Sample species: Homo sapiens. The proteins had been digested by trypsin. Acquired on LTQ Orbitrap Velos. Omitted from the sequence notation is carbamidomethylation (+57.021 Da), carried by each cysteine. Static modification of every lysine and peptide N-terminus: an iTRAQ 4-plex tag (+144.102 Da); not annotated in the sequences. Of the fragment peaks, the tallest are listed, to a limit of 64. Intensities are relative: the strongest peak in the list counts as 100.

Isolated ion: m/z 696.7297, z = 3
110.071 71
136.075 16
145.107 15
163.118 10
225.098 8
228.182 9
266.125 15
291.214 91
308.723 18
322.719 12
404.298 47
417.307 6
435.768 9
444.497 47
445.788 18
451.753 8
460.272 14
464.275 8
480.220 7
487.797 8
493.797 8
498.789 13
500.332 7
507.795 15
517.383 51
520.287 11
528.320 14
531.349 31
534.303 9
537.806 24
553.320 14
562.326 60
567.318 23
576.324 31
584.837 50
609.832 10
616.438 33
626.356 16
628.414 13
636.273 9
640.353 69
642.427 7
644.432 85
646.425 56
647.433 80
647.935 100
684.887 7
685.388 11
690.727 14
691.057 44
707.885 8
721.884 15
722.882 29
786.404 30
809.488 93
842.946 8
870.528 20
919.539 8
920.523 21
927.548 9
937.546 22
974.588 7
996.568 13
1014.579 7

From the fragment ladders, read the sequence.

The precursor appears at m/z 696.7297 with charge 3+; its neutral mass is 2087.167 Da.

y series | from C-terminus | start H2O + H+ (19.018):
y1 291.214: +272.196 = K(+144.10)
y2 404.298: +113.084 = L/I
y3 517.383: +113.085 = L/I
y4 646.425: +129.042 = E
y5 809.488: +163.063 = Y
y6 937.546: +128.058 = Q
Last y -> MH+ (whole peptide): 1150.63 = a gap, left open

The b-ion series, read from the N-terminus, with a start of 1.007 (one proton):
b1 417.307: +416.300 = K(+144.10) with the terminal +144.10
b2 531.349: +114.042 = N
b3 644.432: +113.083 = L/I
b5 870.528: +226.096 = tentatively E + P, order unknown
b6 927.548: +57.020 = G
b7 1014.579: +87.031 = S

Across the two ladders, b 1014.579 to the complement of y 937.546: 137.06 = H

That gives KNL[226.096]GSHQYELLK; these steps do not settle the rest. Leu and Ile weigh the same, so both are written L.

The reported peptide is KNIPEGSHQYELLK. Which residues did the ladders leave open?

226.096 Da is PE, whose residues add up to 226.095.
Whole peptide: calculated 2087.174 Da, measured 2087.167.

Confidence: almost certain
What each peak is:
mz,ion
110.07,imm H
136.08,imm Y
145.11,tag ion
225.10,int(SH)
266.13,int(HQ)
291.21,y1+
322.72,b3++
404.30,y2+
417.31,b1+
435.77,b5++
460.27,y6-H2O++
464.28,b6++
498.79,b7-H2O++
507.80,b7++
517.38,y3+
531.35,b2+
537.81,y7++
567.32,b8-H2O++
576.32,b8++
609.83,y9++
616.44,a3+
628.41,y4-H2O+
636.27,int(PEGSHQ)
640.35,b9++
644.43,b3+
646.43,y4+
690.73,prec-H2O+++
691.06,prec-NH3+++
721.88,b10++
722.88,y11++
786.40,b11++
809.49,y5+
842.95,b12++
870.53,b5+
919.54,y6-H2O+
920.52,y6-NH3+
927.55,b6+
937.55,y6+
996.57,b7-H2O+
1014.58,b7+